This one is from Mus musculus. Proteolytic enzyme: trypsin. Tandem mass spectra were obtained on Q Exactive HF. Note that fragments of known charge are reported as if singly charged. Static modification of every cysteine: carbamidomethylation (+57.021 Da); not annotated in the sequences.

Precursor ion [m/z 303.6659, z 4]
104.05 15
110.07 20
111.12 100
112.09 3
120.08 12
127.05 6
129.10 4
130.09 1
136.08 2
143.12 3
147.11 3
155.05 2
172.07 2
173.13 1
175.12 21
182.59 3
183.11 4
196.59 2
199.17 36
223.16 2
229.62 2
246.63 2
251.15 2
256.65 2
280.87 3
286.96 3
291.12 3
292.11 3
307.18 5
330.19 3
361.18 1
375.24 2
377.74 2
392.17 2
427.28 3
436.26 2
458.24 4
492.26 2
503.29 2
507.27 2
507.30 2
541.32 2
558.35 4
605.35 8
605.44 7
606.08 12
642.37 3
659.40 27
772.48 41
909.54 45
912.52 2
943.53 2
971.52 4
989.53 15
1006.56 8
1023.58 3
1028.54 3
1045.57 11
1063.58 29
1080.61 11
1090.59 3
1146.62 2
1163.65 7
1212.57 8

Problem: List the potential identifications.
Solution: MGNHLTNLRR [99%]

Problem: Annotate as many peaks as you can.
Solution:
104.05: imm M
110.07: imm H
112.09: imm R-NH3
172.07: int. GN
175.12: y1
223.16: int. HL-CO
251.15: int. HL
256.65: y8++++
377.74: y6-H2O++
427.28: y3-NH3
503.29: y8-H2O++
541.32: y4-NH3
558.35: y4
642.37: y5-NH3
659.40: y5
772.48: y6
909.54: y7
1006.56: y8-NH3
1023.58: y8
1063.58: y9-NH3
1080.61: y9